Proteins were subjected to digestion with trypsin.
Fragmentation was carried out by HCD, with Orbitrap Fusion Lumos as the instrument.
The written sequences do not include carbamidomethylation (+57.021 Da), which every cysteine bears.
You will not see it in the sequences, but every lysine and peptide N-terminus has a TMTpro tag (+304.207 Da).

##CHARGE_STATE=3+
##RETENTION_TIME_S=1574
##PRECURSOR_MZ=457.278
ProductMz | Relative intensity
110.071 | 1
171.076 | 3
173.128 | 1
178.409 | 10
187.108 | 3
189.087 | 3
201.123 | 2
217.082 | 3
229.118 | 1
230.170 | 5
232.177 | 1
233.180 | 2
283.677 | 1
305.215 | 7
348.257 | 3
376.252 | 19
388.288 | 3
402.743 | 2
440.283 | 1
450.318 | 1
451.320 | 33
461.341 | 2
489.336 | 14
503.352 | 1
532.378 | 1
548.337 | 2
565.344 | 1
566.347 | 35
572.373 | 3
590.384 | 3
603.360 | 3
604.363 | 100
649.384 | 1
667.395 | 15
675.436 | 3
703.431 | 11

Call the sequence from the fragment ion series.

The precursor at m/z 457.278, charge 3+, has a neutral mass of 1368.812 Da.

The y ladder begins at 19.018 (water plus a proton) and is read from the C-terminus:
y1 451.320: +432.302 = K(+304.21)
y2 566.347: +115.027 = D
y3 667.395: +101.048 = T
What is left from the last y ion to MH+: 702.42 = residues left unassigned

The b ladder begins at 1.007 (a proton) and is read from the N-terminus:
b1 376.252: +375.245 = A with the terminal +304.21
b2 489.336: +113.084 = L/I
b3 604.363: +115.027 = D
b4 703.431: +99.068 = V
Last b ion to MH+ minus water: 648.38 = residues left unassigned

Peptide matched to the spectrum: ALDVTDK, computed mass 1368.811 Da. Caveat: nothing in these steps tells L from I.

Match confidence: near certain
Peaks accounted for: 173.128 is internal VT-28 | 189.087 is internal TD-28 | 201.123 is internal VT | 217.082 is internal TD | 229.118 is internal LD | 283.677 is y2^2 | 305.215 is whole tag | 348.257 is a1 | 376.252 is b1 | 451.320 is y1 | 461.341 is a2 | 489.336 is b2 | 548.337 is y2-18 | 566.347 is y2 | 604.363 is b3 | 649.384 is y3-18 | 667.395 is y3 | 675.436 is a4 | 703.431 is b4